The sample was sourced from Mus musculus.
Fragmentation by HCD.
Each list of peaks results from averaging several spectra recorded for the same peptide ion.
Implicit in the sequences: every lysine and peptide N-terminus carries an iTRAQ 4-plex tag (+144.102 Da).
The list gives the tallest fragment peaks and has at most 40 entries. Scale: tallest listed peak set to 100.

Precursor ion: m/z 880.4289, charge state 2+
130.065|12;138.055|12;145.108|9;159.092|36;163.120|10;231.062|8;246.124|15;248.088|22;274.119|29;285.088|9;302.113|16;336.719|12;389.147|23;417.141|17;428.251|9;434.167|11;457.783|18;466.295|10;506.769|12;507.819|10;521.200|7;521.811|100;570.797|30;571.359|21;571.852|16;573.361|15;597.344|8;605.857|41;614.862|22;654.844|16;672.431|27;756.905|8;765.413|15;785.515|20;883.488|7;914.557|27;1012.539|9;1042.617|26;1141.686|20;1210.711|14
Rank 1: SKS(ph)VIEQVSWDN, toss-up, 55% / S(ph)KSVIEQVSWDN, toss-up, 40%
The fragments leave the site open.
Species: Mus musculus
Fragment assignments (best match):
m/z 248.088: y2
m/z 434.167: y3
m/z 521.200: y4
m/z 883.488: b5
m/z 1012.539: b6
m/z 506.769: b6^2
m/z 570.797: b7^2
m/z 231.062: y2-17
m/z 417.141: y3-17
m/z 573.361: b3-98
m/z 672.431: b4-98
m/z 785.515: b5-98
m/z 914.557: b6-98
m/z 457.783: b6-98^2
m/z 1042.617: b7-98
m/z 521.811: b7-98^2
m/z 1141.686: b8-98
m/z 614.862: b9-98^2
m/z 654.844: b9-18^2
m/z 765.413: b11-98^2
m/z 246.124: internal SW-28
m/z 274.119: internal SW
m/z 302.113: internal WD
m/z 389.147: internal SWD
m/z 159.092: imm W
m/z 145.108: whole tag